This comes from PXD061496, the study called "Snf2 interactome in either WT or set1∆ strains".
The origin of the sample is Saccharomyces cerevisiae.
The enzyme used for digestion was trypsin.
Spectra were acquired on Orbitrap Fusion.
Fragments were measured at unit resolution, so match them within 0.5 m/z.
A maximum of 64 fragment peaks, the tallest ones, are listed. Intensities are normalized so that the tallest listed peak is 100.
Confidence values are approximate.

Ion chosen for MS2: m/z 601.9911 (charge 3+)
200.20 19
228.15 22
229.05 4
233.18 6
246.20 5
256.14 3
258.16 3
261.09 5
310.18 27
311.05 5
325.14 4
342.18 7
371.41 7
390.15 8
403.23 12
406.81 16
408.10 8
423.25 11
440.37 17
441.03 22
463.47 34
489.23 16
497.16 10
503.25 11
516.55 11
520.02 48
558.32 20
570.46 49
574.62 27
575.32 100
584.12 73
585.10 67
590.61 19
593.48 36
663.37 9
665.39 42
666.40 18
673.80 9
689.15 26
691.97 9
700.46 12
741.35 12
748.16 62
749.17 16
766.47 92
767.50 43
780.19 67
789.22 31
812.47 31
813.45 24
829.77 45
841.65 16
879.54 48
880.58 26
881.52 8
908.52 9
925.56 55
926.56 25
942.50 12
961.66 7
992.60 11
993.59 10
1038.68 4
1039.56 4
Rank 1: NINVQD(cam)ALLTNQLYK (leaning)
Observed mass: 1802.951 Da
Identified fragments: 200.20 [a2], 228.15 [b2], 310.18 [y2], 325.14 [b3-17], 342.18 [b3], 406.81 [b7(2+)], 423.25 [y3], 440.37 [y7(2+)], 463.47 [b8(2+)], 497.16 [y8(2+)], 520.02 [b9(2+)], 570.46 [b10(2+)], 665.39 [y5], 666.40 [y5 13C], 741.35 [b6], 748.16 [b13(2+)], 766.47 [y6], 767.50 [y6 13C], 789.22 [y13(2+)], 812.47 [b7], 829.77 [b14(2+)], 879.54 [y7], 880.58 [y7 13C], 908.52 [b8-17], 925.56 [b8], 926.56 [b8 13C], 992.60 [y8], 1038.68 [b9]